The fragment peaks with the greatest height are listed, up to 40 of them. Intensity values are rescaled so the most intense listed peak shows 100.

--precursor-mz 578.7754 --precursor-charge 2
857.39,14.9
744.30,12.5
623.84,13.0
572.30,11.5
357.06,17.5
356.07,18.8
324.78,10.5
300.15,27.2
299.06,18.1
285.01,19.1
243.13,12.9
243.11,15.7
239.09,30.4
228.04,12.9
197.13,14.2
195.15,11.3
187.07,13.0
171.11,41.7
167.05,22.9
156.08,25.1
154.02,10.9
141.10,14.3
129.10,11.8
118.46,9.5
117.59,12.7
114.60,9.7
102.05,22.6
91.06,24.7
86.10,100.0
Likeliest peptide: LGEIEEDKSH - highly likely
Formula: C48H77N13O20 | Error: -3.9 ppm | Explained intensity: 43% | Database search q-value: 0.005 | Organism: Nitrospira moscoviensis
Peak annotations: 86.10 -> immonium L/I | 102.05 -> immonium E | 156.08 -> y1 | 171.11 -> b2 | 243.11 -> y2 | 300.15 -> b3 | 857.39 -> y7

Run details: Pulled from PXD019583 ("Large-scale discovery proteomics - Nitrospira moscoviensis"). The sample analysed here came from Nitrospira moscoviensis. Recorded for this sample: run type: fraction series; strain: M-1; genome: NZ_CP011801.1; material: cells; medium: NOB mineral salts medium with nitrite; setting: membrane bioreactor, steady state; extract: soluble protein fraction, high pH reversed-phase fractionated; fraction: high pH fraction 1. Enzymatic digestion was performed using trypsin. Spectrometer: Q Exactive.